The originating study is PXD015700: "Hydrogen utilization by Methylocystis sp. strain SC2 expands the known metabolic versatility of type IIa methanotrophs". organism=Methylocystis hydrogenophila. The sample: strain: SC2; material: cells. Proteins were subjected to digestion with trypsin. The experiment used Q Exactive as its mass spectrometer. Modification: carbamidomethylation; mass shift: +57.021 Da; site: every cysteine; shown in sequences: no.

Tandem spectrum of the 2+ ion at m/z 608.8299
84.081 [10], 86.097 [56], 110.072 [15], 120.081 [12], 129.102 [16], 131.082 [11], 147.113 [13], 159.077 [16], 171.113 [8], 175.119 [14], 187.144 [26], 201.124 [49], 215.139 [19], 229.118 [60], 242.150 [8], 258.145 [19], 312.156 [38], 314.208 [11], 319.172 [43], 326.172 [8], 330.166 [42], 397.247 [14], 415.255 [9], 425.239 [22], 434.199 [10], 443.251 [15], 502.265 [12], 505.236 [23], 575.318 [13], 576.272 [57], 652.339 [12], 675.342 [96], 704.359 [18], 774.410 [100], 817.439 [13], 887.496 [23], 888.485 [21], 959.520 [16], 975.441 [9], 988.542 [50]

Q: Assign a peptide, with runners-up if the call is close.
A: VETIVVAADGSR
Probability correct: 99%
Other candidates: none in contention

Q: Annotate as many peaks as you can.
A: 175.119 is y1+ | 319.172 is y3+ | 434.199 is y4+ | 505.236 is y5+ | 576.272 is y6+ | 675.342 is y7+ | 774.410 is y8+ | 887.496 is y9+ | 988.542 is y10+ | 229.118 is b2+ | 330.166 is b3+ | 443.251 is b4+ | 312.156 is b3-H2O+ | 425.239 is b4-H2O+ | 201.124 is a2+ | 415.255 is a4+ | 171.113 is int. VA | 187.144 is int. TI-CO | 215.139 is int. TI | 242.150 is int. VAA | 314.208 is int. TIV | 86.097 is immonium L/I

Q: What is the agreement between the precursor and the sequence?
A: The expected m/z is 608.8302, making the error -0.5 ppm.

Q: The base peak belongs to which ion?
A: You are looking at y8+ at m/z 774.410, which corresponds to the last 8 residues (VVAADGSR), charge 1+.

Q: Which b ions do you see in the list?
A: b2, b3 and b4.

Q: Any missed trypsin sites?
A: Count: 0.